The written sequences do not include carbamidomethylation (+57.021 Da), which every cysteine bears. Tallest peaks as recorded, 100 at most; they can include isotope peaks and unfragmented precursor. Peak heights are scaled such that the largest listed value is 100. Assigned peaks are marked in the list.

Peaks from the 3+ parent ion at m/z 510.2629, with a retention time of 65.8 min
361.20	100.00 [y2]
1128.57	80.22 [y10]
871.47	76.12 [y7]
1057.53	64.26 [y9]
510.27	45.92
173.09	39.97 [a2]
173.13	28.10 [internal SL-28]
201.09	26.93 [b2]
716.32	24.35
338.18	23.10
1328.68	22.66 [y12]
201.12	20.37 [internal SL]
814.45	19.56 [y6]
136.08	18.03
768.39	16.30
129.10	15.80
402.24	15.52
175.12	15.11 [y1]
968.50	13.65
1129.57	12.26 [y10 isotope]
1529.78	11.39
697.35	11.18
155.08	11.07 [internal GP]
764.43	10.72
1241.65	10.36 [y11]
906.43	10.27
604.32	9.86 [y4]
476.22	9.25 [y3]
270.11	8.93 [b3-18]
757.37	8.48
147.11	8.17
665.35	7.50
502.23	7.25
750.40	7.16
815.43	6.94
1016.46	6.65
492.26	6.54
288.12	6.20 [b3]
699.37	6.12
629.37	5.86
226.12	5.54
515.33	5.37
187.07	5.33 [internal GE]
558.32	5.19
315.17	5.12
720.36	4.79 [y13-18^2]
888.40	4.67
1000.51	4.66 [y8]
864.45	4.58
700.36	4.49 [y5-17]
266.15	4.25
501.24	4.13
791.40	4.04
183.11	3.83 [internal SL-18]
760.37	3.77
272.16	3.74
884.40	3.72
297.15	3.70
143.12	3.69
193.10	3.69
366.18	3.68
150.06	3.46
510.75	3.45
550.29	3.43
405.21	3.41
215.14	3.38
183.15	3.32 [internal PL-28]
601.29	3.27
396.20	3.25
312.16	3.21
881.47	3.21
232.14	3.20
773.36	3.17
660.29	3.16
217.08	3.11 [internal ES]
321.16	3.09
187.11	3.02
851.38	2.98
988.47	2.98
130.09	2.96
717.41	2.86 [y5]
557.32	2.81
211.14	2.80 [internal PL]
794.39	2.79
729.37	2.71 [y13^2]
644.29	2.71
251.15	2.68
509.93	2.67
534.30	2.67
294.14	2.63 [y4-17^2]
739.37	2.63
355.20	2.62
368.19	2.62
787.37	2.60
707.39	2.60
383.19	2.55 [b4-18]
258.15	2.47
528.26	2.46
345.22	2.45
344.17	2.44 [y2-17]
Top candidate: AESLAGEGPLKDWR
Reliability: secure
Elemental formula: C67H105N19O22
Monoisotopic mass: 1527.7682 Da
Precursor mass error: -0.8 ppm
Explained intensity: 58%
Bond coverage: 13 of 13
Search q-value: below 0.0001
Protein: GP-PDE domain-containing protein (g.30802, A0A1B6ETP9)
Residues: 32-45
Measured neutral mass: 1527.767 Da
Order not shown by the fragments: none

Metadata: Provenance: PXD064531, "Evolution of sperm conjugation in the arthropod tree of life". Sample details: organism: Cuerna striata; material: spermatostyles (pooled from several males); extract: SDS-PAGE gel slice, in-gel tryptic digest; fraction: gel slice 2. The proteins were cleaved with trypsin. MS/MS acquired on Orbitrap Fusion Lumos.